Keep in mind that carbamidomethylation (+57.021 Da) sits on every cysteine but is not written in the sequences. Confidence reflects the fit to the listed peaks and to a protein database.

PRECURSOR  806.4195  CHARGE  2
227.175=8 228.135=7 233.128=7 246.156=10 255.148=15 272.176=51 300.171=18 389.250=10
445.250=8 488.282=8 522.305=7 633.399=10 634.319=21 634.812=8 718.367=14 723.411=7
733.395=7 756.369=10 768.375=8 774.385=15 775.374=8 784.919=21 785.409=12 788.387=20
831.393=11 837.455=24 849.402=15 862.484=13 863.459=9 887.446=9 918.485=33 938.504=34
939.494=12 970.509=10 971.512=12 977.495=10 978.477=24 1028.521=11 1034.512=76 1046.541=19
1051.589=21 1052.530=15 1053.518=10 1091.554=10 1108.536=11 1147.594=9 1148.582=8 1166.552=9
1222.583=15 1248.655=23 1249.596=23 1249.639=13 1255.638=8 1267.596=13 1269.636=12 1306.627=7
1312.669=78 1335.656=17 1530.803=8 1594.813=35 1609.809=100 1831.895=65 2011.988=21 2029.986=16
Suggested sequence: WLGGM(+15.99)LTNYK(+43.01)TIR (90%)
PTMs: oxidation on M5 and carbamylation on K10
Molecular formula: C72H114N20O20S
Mass error: +0.3 ppm
Neutral mass: 1610.824 Da
Marked peaks:
227.175=8 [none] 228.135=7 [int. LGG] 233.128=7 [none] 246.156=10 [none] 255.148=15 [none] 272.176=51 [a2+] 300.171=18 [b2+] 389.250=10 [y3+]
445.250=8 [none] 488.282=8 [none] 522.305=7 [none] 633.399=10 [none] 634.319=21 [none] 634.812=8 [none] 718.367=14 [none] 723.411=7 [y5+]
733.395=7 [none] 756.369=10 [none] 768.375=8 [none] 774.385=15 [none] 775.374=8 [b7+] 784.919=21 [none] 785.409=12 [none] 788.387=20 [none]
831.393=11 [none] 837.455=24 [y6+] 849.402=15 [none] 862.484=13 [none] 863.459=9 [none] 887.446=9 [none] 918.485=33 [none] 938.504=34 [y7+]
939.494=12 [none] 970.509=10 [none] 971.512=12 [none] 977.495=10 [none] 978.477=24 [none] 1028.521=11 [none] 1034.512=76 [none] 1046.541=19 [none]
1051.589=21 [y8+] 1052.530=15 [none] 1053.518=10 [none] 1091.554=10 [none] 1108.536=11 [none] 1147.594=9 [none] 1148.582=8 [none] 1166.552=9 [none]
1222.583=15 [none] 1248.655=23 [none] 1249.596=23 [none] 1249.639=13 [none] 1255.638=8 [y10+] 1267.596=13 [none] 1269.636=12 [none] 1306.627=7 [b11-H2O+]
1312.669=78 [y11+] 1335.656=17 [none] 1530.803=8 [none] 1594.813=35 [none] 1609.809=100 [none] 1831.895=65 [none] 2011.988=21 [none] 2029.986=16 [none]

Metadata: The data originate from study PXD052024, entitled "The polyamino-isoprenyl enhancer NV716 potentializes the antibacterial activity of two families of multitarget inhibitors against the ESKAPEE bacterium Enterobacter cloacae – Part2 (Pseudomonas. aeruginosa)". Sampled organism(s): Pseudomonas aeruginosa BWHPSA046. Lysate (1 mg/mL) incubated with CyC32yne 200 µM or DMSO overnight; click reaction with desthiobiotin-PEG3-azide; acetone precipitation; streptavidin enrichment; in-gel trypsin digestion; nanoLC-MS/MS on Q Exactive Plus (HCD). Sample details: strain: PAO1; material: total cell lysate; extract: streptavidin enrichment of desthiobiotin-clicked proteins. Protein cleavage by trypsin. Instrument: Q Exactive Plus. Fragment peaks have been charge-reduced to 1+ wherever their charge could be determined.